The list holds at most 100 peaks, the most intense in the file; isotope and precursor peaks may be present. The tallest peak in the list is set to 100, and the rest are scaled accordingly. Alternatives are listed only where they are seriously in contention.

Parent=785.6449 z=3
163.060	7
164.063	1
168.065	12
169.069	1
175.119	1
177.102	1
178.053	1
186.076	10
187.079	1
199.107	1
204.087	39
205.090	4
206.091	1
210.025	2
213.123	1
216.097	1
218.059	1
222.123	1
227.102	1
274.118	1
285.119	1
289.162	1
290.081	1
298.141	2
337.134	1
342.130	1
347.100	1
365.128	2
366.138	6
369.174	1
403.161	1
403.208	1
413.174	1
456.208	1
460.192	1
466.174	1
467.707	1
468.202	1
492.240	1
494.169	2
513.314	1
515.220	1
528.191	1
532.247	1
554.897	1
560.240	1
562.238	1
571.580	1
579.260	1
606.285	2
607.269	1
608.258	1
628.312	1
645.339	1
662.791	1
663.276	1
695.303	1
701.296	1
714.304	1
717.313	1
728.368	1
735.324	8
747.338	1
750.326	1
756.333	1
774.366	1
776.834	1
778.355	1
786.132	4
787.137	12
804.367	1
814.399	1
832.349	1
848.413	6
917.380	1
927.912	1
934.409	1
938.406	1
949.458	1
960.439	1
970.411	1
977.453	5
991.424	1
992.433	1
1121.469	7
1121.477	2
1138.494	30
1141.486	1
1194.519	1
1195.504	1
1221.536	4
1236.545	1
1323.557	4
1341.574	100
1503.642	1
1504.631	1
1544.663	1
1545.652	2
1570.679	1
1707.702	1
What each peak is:
934.409 y7
365.128 b3
494.169 b4
466.174 a4
168.065 HexNAc-2H2O
186.076 HexNAc-H2O
204.087 HexNAc
366.138 HexHexNAc
1138.494 Y0
1341.574 Y1
218.059 int. GC[Carbamidomethyl]
290.081 int. C[Carbamidomethyl]E
347.100 int. GC[Carbamidomethyl]E
169.069 HexNAc-2H2O 13C
187.079 HexNAc-H2O 13C
205.090 HexNAc 13C
206.091 HexNAc 13C2
Plausible peptides:
#1 FGC[Carbamidomethyl]EIENN[Glycan:HexNAc2Hex5]R (prob. 90%)
Chemical formula: C92H147N17O52S; Calculated monoisotopic mass: 2353.9102 Da; Error: +1.1 ppm; Intensity explained: 69%; Bond coverage: 3 of 8; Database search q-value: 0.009; Organism: Homo sapiens; Order not fixed by the main ion series: F1-G2, I5-R9

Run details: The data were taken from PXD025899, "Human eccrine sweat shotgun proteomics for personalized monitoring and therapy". The sample was obtained from Homo sapiens. For digestion, trypsin was used. Instrument used: Q Exactive Plus. These are deconvoluted peaks, so an ion of higher charge, the precursor included, can appear at its 1+ m/z.